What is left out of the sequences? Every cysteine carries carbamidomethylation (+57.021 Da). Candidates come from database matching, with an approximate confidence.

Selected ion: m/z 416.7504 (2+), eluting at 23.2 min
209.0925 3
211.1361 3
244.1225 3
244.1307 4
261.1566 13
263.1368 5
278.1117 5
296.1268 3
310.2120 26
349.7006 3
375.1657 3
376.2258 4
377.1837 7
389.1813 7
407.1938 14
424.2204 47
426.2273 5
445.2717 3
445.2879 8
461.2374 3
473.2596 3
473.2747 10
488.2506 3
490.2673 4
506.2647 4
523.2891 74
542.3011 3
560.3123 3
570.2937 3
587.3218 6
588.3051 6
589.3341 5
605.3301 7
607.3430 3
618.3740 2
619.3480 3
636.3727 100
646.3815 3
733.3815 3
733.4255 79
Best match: VPLVYNK, almost certain
Modified residues: none; Formula: C40H65N9O10; Calculated mass: 831.4854 Da; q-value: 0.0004; Precursor neutral mass: 831.486 Da
Peak labels:
209.0925 3 unknown
211.1361 3 unknown
244.1225 3 unknown
244.1307 4 y2-NH3
261.1566 13 y2
263.1368 5 unknown
278.1117 5 internal YN
296.1268 3 unknown
310.2120 26 b3
349.7006 3 unknown
375.1657 3 unknown
376.2258 4 internal LVY
377.1837 7 internal VYN
389.1813 7 unknown
407.1938 14 y3-NH3
424.2204 47 y3
426.2273 5 unknown
445.2717 3 unknown
445.2879 8 unknown
461.2374 3 unknown
473.2596 3 unknown
473.2747 10 internal PLVY
488.2506 3 unknown
490.2673 4 internal LVYN
506.2647 4 y4-NH3
523.2891 74 y4
542.3011 3 unknown
560.3123 3 unknown
570.2937 3 unknown
587.3218 6 internal PLVYN
588.3051 6 unknown
589.3341 5 unknown
605.3301 7 unknown
607.3430 3 unknown
618.3740 2 unknown
619.3480 3 y5-NH3
636.3727 100 y5
646.3815 3 unknown
733.3815 3 unknown
733.4255 79 y6

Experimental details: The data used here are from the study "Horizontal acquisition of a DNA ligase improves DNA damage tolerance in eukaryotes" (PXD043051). This sample is of Adineta vaga origin. Proteins were cut into peptides with trypsin. Analysis was carried out on timsTOF Pro.